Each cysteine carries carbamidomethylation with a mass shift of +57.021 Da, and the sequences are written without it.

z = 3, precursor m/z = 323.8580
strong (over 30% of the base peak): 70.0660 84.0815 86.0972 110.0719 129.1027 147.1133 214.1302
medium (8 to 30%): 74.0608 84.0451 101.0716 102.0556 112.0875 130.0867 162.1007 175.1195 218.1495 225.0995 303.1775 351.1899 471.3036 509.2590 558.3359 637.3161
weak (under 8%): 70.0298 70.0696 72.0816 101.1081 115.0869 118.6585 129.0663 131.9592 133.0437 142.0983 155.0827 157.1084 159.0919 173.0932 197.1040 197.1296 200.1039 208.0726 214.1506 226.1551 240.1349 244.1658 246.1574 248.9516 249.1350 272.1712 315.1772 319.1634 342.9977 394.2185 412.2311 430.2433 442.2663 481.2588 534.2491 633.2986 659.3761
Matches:
#1 RGPTSARPK, high
Monoisotopic mass: 968.5516 Da
Precursor error: +0.6 ppm
Taxon: Mus musculus
Measured neutral mass: 968.552 Da
Labelled peaks: 70.0660 imm. P, 74.0608 y1++, 84.0815 imm. K-NH3, 101.1081 imm. K, 112.0875 imm. R-NH3, 129.1027 y1-H2O, 130.0867 y1-NH3, 147.1133 y1, 197.1040 b2-NH3, 214.1302 b2, 226.1551 y2-H2O, 244.1658 y2, 315.1772 internal SAR, 394.2185 b4-H2O, 412.2311 b4, 471.3036 y4, 558.3359 y5

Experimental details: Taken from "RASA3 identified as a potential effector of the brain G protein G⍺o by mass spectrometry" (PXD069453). Sample origin: Mus musculus. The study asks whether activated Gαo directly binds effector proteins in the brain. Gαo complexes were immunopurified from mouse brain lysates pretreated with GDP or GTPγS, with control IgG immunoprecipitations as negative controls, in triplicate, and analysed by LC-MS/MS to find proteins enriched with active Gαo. Sample details: material: whole brain lysate immunoprecipitate; treatment: anti-Gαo IP, GDP; dose: 100 µM nucleotide; extract: gel plug in-gel tryptic digest. Proteins were subjected to digestion with trypsin. MS/MS acquired on Q Exactive Plus.